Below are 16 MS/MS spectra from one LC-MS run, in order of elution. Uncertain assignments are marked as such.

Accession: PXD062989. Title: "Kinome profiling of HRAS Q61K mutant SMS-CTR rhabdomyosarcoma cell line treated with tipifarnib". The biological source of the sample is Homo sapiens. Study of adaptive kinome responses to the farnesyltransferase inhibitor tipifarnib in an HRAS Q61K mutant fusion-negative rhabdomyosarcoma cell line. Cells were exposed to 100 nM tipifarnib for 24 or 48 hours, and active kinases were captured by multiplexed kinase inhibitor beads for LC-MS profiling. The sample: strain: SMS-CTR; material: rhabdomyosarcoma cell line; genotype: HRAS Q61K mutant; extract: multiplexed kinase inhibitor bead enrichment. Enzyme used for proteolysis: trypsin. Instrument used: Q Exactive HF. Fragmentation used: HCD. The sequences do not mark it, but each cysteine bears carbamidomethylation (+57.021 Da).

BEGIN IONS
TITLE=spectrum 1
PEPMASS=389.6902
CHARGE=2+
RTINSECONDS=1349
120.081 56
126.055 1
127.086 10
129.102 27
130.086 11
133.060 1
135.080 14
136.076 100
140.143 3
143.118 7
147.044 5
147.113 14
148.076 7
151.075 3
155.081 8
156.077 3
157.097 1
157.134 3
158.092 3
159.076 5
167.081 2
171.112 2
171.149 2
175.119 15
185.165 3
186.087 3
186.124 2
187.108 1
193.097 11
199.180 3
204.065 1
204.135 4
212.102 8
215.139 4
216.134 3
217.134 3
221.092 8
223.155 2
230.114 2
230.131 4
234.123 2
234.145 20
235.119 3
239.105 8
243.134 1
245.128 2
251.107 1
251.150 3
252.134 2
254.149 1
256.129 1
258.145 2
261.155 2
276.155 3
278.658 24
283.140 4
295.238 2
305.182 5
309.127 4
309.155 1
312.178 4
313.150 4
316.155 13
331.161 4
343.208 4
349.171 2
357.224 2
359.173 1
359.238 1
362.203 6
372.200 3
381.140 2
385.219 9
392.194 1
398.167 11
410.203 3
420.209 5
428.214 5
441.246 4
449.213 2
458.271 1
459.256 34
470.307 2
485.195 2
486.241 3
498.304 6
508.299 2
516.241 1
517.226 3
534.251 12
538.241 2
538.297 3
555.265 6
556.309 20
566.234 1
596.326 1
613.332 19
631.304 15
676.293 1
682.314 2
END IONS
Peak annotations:
120.08,immonium F
129.10,y1-H2O+
234.15,y2+
631.30,y6+
147.11,y1+
316.16,y6++
534.25,y5+
398.17,internal-PNAD
130.09,y1-NH3+
420.21,y4+
331.16,y3-H2O+
283.14,internal-PNA
217.13,a2+
216.13,y2-H2O+
517.23,y5-NH3+
349.17,y3+
245.13,b2+
485.20,internal-PNADS
516.24,y5-H2O+
359.17,b3+
Possible sequences: {"FPNADSK": "99%"}
Molecular formula: C34H51N9O12 | Error: +0.2 ppm | Matched intensity: 31% | Species: Homo sapiens | Observed mass: 777.366 Da

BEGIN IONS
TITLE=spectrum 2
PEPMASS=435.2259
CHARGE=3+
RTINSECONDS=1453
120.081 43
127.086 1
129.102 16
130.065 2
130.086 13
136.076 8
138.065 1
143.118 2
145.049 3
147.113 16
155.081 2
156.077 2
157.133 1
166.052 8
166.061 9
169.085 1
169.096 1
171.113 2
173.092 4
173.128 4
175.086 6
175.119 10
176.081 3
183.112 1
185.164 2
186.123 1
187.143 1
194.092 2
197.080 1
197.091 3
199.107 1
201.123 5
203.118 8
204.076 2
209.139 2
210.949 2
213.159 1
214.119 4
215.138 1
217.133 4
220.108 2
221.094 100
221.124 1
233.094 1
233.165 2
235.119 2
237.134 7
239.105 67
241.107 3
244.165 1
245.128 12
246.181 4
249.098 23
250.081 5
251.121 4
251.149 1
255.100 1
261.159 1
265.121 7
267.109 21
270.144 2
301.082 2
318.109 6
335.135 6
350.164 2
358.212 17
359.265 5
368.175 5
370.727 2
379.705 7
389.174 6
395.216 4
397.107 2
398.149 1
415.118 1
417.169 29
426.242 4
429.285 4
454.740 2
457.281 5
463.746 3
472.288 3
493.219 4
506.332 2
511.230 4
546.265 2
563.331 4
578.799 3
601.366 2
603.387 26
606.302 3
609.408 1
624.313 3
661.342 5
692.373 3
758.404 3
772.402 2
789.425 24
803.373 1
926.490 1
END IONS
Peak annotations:
120.08,immonium F
789.43,y6+
129.10,y1-H2O+
147.11,y1+
130.09,y1-NH3+
136.08,immonium Y
395.22,y6++
563.33,y4+
251.12,a2+
463.75,y7++
578.80,y9++
692.37,y5+
454.74,y7-H2O++
772.40,y6-NH3+
926.49,y7+
244.17,y2+
Possible sequences: {"FMVHPEYRPK": "90%"}
Molecular formula: C61H90N16O14S | Error: +1.2 ppm | Matched intensity: 22% | Species: Homo sapiens | Observed mass: 1302.656 Da

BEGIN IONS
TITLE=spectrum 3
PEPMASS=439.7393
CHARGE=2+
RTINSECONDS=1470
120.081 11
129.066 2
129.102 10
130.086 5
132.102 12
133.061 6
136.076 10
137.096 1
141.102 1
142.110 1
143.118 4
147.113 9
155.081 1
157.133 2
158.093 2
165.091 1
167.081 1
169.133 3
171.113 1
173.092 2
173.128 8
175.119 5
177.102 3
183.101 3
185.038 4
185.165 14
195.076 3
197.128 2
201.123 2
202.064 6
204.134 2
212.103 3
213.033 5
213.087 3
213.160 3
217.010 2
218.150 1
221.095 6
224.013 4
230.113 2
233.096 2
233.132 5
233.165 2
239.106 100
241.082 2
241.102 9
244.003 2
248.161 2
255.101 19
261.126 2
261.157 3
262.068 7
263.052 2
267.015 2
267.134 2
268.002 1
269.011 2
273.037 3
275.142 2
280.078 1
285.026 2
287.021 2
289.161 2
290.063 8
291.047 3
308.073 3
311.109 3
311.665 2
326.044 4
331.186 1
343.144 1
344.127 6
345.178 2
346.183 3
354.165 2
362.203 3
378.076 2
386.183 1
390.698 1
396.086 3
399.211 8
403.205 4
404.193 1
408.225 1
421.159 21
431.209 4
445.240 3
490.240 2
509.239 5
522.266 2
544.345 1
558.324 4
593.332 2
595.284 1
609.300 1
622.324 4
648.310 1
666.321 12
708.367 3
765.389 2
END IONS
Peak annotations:
185.17,a2+
666.32,y8+
120.08,immonium F
129.10,y1-H2O+
147.11,y1+
130.09,y1-NH3+
261.16,y3+
213.16,b2+
765.39,y9+
522.27,y6+
204.13,y2+
408.23,y4+
609.30,y7+
648.31,y8-H2O+
Possible sequences: {"LVGSGGFGGK": "90%"}
Molecular formula: C39H63N11O12 | Error: -2.0 ppm | Matched intensity: 17% | Species: Homo sapiens | Observed mass: 877.464 Da

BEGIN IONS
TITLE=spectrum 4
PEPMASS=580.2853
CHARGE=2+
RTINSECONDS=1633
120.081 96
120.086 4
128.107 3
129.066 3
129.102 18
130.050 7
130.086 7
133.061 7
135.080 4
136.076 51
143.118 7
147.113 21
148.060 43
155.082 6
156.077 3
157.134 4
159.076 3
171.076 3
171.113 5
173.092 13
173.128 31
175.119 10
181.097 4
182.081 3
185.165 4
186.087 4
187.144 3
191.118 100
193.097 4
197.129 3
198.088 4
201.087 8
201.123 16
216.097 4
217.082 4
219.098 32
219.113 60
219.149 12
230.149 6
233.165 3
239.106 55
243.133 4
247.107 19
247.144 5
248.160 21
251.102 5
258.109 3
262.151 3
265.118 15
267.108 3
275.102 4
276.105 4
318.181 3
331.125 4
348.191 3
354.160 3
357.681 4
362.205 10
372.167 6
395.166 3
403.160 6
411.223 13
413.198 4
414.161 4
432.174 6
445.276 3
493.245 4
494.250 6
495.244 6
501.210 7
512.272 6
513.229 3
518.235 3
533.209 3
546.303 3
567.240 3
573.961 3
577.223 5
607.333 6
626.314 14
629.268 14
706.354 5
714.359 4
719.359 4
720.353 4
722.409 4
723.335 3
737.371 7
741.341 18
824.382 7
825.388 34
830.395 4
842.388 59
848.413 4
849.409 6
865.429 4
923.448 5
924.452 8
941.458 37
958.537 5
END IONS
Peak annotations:
191.12,a2+
120.08,immonium F
219.11,b2+
842.39,y7+
136.08,immonium Y
941.46,y8+
173.13,internal-VT-CO
147.11,y1+
248.16,y2+
247.11,internal-TY-H2O
129.10,y1-H2O+
741.34,y6+
201.12,internal-VT
265.12,internal-TY
626.31,y5+
411.22,y3+
219.15,internal-FV-CO
130.09,y1-NH3+
824.38,y7-H2O+
432.17,internal-TDNT
495.24,y4-NH3+
512.27,y4+
230.15,y2-H2O+
923.45,y8-H2O+
247.14,internal-FV
216.10,internal-NT
217.08,internal-TD
331.13,internal-TDN
198.09,internal-NT-H2O
348.19,internal-FVT
318.18,b3+
723.34,y6-H2O+
Possible sequences: {"AFVTDNTYTK": "99%"}
Molecular formula: C52H78N12O18 | Error: +0.3 ppm | Matched intensity: 59% | Species: Homo sapiens | Observed mass: 1158.556 Da

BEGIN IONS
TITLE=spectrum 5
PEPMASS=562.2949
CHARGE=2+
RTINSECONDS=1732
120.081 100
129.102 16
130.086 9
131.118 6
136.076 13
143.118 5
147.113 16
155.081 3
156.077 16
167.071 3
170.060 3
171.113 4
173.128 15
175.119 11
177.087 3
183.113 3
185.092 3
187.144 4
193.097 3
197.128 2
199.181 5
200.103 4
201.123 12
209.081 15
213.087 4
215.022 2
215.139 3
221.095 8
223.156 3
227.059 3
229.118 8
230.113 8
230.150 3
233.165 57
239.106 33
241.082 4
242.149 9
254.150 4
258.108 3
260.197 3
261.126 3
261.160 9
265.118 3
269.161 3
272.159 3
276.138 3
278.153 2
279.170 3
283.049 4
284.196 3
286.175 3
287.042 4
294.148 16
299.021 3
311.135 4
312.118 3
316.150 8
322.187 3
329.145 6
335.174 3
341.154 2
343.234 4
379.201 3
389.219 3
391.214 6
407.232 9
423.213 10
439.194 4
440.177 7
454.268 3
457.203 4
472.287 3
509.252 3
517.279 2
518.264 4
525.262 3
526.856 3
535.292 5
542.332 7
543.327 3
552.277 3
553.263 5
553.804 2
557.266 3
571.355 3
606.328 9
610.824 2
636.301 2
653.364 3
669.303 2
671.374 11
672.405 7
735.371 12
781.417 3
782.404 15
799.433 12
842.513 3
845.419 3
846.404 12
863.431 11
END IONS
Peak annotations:
120.08,immonium F
233.17,a2+
147.11,y1+
294.15,y2+
129.10,y1-H2O+
735.37,y6+
846.40,y7-NH3+
799.43,y7-CH4SO+
671.37,y6-CH4SO+
863.43,y7+
423.21,y7-H2O++
407.23,y3+
130.09,y1-NH3+
261.16,b2+
606.33,y5+
542.33,y5-CH4SO+
329.15,internal-QEA
535.29,y4+
457.20,internal-QEAQ
311.14,internal-QEA-H2O
518.26,b4+
343.23,y3-CH4SO+
389.22,b3+
230.15,y2-CH4SO+
845.42,y7-H2O+
276.14,y2-H2O+
517.28,y4-H2O+
Possible sequences: {"FLQEAQIM[Oxidation]K": "99%"}
Molecular formula: C50H82N12O15S | Error: +0.8 ppm | Matched intensity: 49% | Species: Homo sapiens | Observed mass: 1122.575 Da

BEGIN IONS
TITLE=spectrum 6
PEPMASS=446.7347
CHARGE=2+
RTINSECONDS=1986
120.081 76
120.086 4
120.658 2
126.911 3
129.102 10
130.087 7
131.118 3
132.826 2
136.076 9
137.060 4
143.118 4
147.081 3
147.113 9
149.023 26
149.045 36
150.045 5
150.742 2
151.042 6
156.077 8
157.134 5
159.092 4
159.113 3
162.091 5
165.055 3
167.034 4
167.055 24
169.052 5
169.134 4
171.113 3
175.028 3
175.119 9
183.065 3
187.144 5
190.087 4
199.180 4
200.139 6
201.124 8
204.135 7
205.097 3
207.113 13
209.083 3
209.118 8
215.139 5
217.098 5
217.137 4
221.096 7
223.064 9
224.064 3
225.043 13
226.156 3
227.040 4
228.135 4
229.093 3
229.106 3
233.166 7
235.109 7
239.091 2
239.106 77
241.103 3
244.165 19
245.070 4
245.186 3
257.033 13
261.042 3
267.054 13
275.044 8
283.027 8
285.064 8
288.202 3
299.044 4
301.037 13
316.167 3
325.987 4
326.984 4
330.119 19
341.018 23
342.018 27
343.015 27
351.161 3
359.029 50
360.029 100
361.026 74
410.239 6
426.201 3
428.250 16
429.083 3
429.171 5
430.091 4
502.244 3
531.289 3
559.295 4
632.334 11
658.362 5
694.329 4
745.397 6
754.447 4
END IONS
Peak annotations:
120.08,immonium F
244.17,y2+
428.25,y4+
207.11,a2+
129.10,y1-H2O+
147.11,y1+
235.11,b2+
130.09,y1-NH3+
410.24,y4-H2O+
745.40,y7+
658.36,y6+
217.10,b2-H2O+
559.30,y5+
316.17,b3-H2O+
226.16,y2-H2O+
Possible sequences: {"FSVMPSPK": "95%"}
Molecular formula: C41H65N9O11S | Error: +2.7 ppm | Matched intensity: 19% | Observed mass: 891.455 Da

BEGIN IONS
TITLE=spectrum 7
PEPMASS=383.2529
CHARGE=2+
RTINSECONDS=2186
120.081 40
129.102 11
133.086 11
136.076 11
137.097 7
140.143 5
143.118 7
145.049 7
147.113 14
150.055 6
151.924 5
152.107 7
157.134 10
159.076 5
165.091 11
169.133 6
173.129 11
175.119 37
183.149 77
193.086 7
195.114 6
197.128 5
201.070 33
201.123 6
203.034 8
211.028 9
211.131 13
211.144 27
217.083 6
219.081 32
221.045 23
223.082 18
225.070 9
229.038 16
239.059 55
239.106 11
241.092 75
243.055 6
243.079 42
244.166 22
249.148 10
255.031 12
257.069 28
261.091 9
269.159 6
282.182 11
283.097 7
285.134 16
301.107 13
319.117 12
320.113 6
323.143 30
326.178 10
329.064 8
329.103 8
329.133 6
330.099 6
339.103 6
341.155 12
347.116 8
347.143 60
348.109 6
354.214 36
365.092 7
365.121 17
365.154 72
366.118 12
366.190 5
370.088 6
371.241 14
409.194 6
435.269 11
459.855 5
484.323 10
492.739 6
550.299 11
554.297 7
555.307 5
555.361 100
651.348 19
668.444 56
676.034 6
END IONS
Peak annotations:
555.36,y5+
183.15,a2+
668.44,y6+
175.12,y1+
354.21,y3-NH3+
211.14,b2+
371.24,y3+
282.18,b3+
484.32,y4+
Possible sequences: {"PLALPVR": "95%"}
Molecular formula: C36H64N10O8 | Error: +0.5 ppm | Matched intensity: 26% | Observed mass: 764.491 Da

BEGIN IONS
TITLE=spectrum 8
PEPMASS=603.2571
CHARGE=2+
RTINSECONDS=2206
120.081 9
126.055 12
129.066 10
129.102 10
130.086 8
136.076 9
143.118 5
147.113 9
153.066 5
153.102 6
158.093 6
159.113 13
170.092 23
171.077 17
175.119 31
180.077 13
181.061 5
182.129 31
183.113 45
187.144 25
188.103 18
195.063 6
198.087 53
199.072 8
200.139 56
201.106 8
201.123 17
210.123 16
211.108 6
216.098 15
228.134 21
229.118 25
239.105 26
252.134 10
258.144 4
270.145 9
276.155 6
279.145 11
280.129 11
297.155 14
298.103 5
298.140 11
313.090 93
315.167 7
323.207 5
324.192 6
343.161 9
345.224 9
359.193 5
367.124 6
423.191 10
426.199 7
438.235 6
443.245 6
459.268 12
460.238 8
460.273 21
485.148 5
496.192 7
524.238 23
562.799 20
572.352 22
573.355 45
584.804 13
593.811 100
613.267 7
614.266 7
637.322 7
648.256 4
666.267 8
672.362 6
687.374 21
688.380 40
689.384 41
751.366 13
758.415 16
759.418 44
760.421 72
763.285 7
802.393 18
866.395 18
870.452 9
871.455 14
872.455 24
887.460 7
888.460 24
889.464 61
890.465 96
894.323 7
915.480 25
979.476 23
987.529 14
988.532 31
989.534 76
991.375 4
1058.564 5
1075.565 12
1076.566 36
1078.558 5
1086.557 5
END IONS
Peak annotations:
187.14,a2+
120.08,immonium F
496.19,y8++
763.29,y6+
894.32,y7+
991.38,y8+
648.26,y5+
Possible sequences: {"TIPMDGQHFC": "65%"}
Observed mass: 1204.500 Da

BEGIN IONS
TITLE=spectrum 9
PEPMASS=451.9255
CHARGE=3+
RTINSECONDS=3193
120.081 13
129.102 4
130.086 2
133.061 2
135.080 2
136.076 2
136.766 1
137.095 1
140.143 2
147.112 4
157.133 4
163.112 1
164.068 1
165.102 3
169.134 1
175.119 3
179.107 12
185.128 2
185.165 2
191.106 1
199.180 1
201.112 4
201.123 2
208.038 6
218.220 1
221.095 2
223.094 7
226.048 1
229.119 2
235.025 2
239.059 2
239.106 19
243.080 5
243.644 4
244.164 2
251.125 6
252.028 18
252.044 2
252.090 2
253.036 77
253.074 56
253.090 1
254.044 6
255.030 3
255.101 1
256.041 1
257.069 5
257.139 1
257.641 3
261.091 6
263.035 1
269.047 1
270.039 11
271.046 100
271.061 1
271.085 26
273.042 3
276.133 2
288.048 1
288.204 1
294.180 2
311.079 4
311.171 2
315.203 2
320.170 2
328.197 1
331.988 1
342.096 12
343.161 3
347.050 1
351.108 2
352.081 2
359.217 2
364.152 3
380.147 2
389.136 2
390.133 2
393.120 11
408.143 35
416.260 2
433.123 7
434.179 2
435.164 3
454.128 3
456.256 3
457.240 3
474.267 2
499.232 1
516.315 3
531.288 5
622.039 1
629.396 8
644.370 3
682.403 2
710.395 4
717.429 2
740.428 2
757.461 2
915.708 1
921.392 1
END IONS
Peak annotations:
531.29,y5+
710.40,b6+
644.37,y6+
257.64,b4++
175.12,y1+
416.26,y4+
136.08,immonium Y
682.40,a6+
320.17,b2+
328.20,y3-NH3+
257.14,y5-H2O++
Possible sequences: {"YRPPPVLDALGR": "60%"}
Observed mass: 1352.755 Da

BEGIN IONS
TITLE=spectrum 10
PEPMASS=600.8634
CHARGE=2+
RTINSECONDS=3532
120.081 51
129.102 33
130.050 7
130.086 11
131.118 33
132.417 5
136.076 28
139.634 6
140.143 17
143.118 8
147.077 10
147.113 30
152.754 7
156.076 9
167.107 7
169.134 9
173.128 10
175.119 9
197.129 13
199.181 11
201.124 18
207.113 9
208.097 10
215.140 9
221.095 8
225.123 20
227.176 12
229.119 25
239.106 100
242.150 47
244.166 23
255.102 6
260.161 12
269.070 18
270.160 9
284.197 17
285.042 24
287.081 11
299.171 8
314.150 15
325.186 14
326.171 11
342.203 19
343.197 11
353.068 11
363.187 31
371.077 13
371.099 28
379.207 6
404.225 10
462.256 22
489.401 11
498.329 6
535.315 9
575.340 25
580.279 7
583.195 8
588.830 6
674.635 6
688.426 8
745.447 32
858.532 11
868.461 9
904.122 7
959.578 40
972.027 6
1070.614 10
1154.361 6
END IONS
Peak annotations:
242.15,b2+
959.58,y9+
129.10,y1-H2O+
745.45,y7+
363.19,y3+
147.11,y1+
575.34,y5+
462.26,y4+
225.12,b2-NH3+
284.20,internal-IGI
325.19,b3-H2O+
343.20,b3+
858.53,y8+
130.09,y1-NH3+
326.17,b3-NH3+
1070.61,y10-NH3+
535.32,y10-H2O++
688.43,y6+
Possible sequences: {"IQTIGILVSEK": "99%"}
Molecular formula: C54H97N13O17 | Error: -0.2 ppm | Matched intensity: 35% | Species: Homo sapiens | Observed mass: 1199.712 Da

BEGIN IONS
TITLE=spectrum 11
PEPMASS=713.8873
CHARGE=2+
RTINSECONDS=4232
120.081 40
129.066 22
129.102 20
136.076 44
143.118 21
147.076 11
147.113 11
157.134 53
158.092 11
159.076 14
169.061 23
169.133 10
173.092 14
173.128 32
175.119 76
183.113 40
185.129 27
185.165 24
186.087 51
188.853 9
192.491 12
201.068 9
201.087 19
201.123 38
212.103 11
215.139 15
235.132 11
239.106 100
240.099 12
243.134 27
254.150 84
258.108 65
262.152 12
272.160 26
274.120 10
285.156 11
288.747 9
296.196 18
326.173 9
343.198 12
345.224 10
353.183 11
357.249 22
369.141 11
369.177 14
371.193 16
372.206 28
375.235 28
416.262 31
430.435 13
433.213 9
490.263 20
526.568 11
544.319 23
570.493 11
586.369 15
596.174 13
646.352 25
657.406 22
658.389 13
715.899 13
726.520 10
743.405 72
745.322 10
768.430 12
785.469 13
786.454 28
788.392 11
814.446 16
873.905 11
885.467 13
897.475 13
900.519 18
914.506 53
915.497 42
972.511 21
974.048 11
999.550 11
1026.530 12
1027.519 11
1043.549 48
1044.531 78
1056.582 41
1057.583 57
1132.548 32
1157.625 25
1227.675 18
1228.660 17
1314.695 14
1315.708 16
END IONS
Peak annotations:
175.12,y1+
258.11,b3+
1056.58,y10+
201.09,b2+
371.19,b4+
586.37,y5+
173.09,a2+
343.20,a4+
240.10,b3-H2O+
158.09,y1-NH3+
999.55,y9+
353.18,b4-H2O+
345.22,y3+
Possible sequences: {"AEGLGGNIEQLVAR": "90%"}
Molecular formula: C60H103N19O21 | Error: +1.7 ppm | Matched intensity: 14% | Species: Homo sapiens | Observed mass: 1425.760 Da

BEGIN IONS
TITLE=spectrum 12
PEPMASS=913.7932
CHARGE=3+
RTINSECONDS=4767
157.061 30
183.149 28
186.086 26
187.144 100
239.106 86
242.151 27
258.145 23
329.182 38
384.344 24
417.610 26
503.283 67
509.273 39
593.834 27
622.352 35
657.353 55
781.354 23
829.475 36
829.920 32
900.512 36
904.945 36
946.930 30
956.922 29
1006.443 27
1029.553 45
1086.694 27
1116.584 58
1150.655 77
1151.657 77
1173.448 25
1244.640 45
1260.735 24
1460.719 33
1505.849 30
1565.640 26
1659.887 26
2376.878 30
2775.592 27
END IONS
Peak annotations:
187.14,a2+
503.28,y4+
1116.58,y10+
1029.55,y9+
1244.64,y12+
509.27,b5-H2O+
329.18,b3+
900.51,y8+
829.48,y7+
622.35,b6-H2O+
1460.72,y14+
829.92,y16++
242.15,internal-LQ
186.09,internal-AN
258.15,y2-NH3+
Possible sequences: {"TINPTIAEGPSPTSEGASEANLVDLQK": "90%"}
Molecular formula: C116H191N31O45 | Error: -1.2 ppm | Matched intensity: 45% | Species: Homo sapiens | Observed mass: 2738.358 Da

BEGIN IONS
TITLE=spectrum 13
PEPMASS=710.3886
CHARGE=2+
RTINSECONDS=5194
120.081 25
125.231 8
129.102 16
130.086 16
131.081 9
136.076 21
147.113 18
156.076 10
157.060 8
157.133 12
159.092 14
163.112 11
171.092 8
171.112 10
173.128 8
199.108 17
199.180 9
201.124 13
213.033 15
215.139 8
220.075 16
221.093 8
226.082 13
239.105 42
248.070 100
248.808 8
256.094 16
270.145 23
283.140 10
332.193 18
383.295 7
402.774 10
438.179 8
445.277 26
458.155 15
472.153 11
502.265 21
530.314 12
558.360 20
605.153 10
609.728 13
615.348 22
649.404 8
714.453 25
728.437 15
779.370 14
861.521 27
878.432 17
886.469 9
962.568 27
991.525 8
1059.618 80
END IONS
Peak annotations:
248.07,b2+
1059.62,y10+
962.57,y9+
861.52,y8+
445.28,y4+
120.08,immonium F
714.45,y7+
615.35,internal-PTFGVI
502.27,internal-PTFGV
558.36,y5+
147.11,y1+
332.19,y3+
199.11,internal-PT
129.10,y1-H2O+
130.09,y1-NH3+
220.08,a2+
530.31,y10++
171.11,internal-IG
Possible sequences: {"SCLPTFGVIIGQK": "99%"}
Molecular formula: C64H106N16O18S | Error: +2.4 ppm | Matched intensity: 54% | Species: Homo sapiens | Observed mass: 1418.763 Da

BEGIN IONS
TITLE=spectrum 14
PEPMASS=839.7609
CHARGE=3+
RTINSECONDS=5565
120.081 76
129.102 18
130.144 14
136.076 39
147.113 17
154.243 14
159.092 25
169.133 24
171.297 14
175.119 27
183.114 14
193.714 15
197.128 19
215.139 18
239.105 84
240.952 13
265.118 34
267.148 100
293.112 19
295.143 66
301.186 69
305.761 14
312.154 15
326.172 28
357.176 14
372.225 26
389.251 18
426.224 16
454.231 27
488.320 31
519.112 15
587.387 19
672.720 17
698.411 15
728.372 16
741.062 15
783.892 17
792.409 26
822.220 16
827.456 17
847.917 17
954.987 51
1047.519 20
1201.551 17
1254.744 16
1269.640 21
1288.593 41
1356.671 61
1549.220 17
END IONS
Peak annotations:
267.15,a2+
120.08,immonium F
295.14,b2+
1356.67,y12+
954.99,y17++
488.32,y4+
326.17,internal-PVE
175.12,y1+
454.23,internal-PVEQ
792.41,y14++
372.23,y3-NH3+
169.13,internal-PV-CO
1269.64,y11+
587.39,y5+
197.13,internal-PV
389.25,y3+
215.14,internal-LT
783.89,y14-NH3++
847.92,y15-H2O++
728.37,y13++
357.18,internal-VEQ
Possible sequences: {"FFLSNPVEQVSCGDNHVVVLTR": "90%"}
Molecular formula: C111H173N31O34S | Error: +5.0 ppm | Matched intensity: 52% | Species: Homo sapiens | Observed mass: 2516.261 Da

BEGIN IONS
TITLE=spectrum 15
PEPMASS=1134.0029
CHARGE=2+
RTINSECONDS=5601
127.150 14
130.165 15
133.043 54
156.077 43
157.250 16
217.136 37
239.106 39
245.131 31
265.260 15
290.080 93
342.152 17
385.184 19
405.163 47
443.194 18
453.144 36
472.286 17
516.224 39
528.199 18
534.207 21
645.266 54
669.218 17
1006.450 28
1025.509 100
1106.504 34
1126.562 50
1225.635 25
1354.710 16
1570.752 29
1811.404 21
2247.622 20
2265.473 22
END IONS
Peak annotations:
1025.51,y9+
290.08,internal-CE
133.04,immonium C(cam)
645.27,y5+
1126.56,y10+
405.16,b3+
156.08,y1+
516.22,y4+
217.14,a2+
453.14,internal-CEY
245.13,b2+
1570.75,y14+
1225.64,y11+
534.21,b4+
385.18,y3+
Possible sequences: {"MICEYSEEVTPIAVEMTQH": "99%"}
Molecular formula: C96H151N23O34S3 | Error: -1.9 ppm | Matched intensity: 67% | Species: Homo sapiens | Observed mass: 2265.991 Da

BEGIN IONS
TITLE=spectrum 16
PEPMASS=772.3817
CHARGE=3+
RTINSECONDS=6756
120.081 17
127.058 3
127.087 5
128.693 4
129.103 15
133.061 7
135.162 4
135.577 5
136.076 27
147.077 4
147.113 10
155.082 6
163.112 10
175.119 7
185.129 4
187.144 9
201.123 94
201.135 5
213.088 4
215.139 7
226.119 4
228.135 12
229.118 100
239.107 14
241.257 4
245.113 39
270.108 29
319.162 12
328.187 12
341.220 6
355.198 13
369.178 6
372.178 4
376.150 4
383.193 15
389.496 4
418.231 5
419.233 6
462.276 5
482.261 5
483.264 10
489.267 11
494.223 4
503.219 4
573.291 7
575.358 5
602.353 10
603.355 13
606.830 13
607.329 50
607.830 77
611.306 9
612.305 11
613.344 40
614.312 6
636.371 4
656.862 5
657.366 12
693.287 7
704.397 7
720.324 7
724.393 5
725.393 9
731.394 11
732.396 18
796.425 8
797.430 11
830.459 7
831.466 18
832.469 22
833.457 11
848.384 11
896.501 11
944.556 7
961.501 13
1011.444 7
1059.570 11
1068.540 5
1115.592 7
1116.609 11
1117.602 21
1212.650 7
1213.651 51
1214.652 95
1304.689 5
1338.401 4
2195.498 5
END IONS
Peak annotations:
136.08,immonium Y
129.10,y1-H2O+
961.50,y8+
833.46,y7+
848.38,b7+
147.11,y1+
720.32,b6+
1011.44,b8+
573.29,b5+
704.40,y6+
462.28,y4+
1304.69,y11+
575.36,y5+
Possible sequences: {"KSDLEM[Oxidation]QYETLQEELMALK": "90%"}
Molecular formula: C99H163N23O36S2 | Error: +6.9 ppm | Matched intensity: 10% | Species: Homo sapiens | Observed mass: 2314.123 Da